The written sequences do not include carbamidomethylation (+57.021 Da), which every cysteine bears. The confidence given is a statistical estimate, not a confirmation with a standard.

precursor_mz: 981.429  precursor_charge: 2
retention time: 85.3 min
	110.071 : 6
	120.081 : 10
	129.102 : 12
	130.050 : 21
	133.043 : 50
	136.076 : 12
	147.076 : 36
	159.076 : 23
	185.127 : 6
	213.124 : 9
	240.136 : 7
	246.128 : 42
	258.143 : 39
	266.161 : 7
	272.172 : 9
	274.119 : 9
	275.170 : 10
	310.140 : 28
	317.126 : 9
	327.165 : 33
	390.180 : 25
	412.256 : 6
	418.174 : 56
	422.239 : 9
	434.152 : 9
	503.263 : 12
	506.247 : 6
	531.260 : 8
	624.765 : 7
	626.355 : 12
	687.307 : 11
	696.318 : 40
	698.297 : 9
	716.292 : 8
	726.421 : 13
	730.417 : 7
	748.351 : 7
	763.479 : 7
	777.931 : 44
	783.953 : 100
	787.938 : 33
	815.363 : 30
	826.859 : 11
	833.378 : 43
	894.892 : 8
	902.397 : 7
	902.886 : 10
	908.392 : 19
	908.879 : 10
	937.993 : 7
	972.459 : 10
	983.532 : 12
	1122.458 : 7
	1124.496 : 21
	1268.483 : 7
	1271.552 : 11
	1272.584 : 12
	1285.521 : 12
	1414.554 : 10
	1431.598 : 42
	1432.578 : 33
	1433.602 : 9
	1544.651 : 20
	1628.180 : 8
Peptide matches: {"TGVCICFYQHKEEYQ": "99%"}
Intensity explained: 56%; Protein: Nucleolar RNA helicase 2 (DDX21, Q9NR30); Protein's organism: Homo sapiens; Precursor neutral mass: 1960.843 Da
Ion assignments:
mz,ion
110.071,imm H
120.081,imm F
130.050,y1-17
133.043,imm C(cam)
136.076,imm Y
147.076,y1
159.076,b2
240.136,b3-18
246.128,int(CI-28)
258.143,b3
266.161,int(HK)
274.119,int(CI)
310.140,y2
317.126,int(GVC)
390.180,a4
418.174,b4
434.152,int(CIC)
503.263,a5
531.260,b5
624.765,b10-18(2+)
696.318,y5
716.292,y10(2+)
815.363,y6-18
826.859,b13(2+)
833.378,y6
902.397,y13(2+)
908.392,b14(2+)
1124.496,y8
1271.552,y9
1414.554,y10-17
1431.598,y10

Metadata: The specimen is from Homo sapiens. Experimental condition: material: cultured cells; method: SILAC triplex (light, medium, heavy), Q Exactive HCD DDA; mixed cell types: embryonic stem cells, embryonic stem cell-derived MSC, bone marrow-derived MSC; extract: chromatin-bound protein fraction; fraction: 5. Fragmentation type: HCD.